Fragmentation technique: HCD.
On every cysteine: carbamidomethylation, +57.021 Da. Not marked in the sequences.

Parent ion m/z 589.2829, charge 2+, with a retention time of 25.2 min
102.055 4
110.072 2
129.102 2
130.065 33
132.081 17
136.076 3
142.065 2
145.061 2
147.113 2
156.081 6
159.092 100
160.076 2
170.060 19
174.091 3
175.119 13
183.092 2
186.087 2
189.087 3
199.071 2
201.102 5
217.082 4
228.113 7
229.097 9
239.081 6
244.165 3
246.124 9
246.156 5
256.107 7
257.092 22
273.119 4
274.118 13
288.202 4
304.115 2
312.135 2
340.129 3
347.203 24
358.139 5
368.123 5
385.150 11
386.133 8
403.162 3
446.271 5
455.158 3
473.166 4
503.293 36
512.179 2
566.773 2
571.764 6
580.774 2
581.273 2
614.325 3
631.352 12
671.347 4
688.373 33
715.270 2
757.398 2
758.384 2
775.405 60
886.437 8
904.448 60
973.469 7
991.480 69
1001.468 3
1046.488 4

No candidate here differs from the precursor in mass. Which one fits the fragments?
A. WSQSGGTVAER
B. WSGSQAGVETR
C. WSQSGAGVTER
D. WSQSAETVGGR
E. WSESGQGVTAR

Choose E, WSESGQGVTAR.

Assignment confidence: high
Peak annotations: 159.09 is immonium W, 991.48 is y_10, 904.45 is y_9, 775.41 is y_8, 503.29 is y_5, 688.37 is y_7, 347.20 is y_3, 175.12 is y_1, 274.12 is b_2, 631.35 is y_6, 385.15 is b_3-H2O, 246.12 is a_2, 886.44 is y_9-H2O, 256.11 is b_2-H2O, 973.47 is y_10-H2O, 246.16 is y_2, 446.27 is y_4, 273.12 is internal-SGQ, 102.06 is immonium E, 671.35 is y_7-NH3, 217.08 is internal-SE, 614.33 is y_6-NH3, 403.16 is b_3, 189.09 is internal-SE-CO, 758.38 is y_8-NH3, 715.27 is b_7-NH3, 186.09 is internal-GQ, 757.40 is y_8-H2O, 199.07 is internal-SE-H2O, 581.27 is parent-NH3²⁺ iso1, 580.77 is parent-NH3²⁺, 304.12 is internal-SES, 145.06 is internal-SG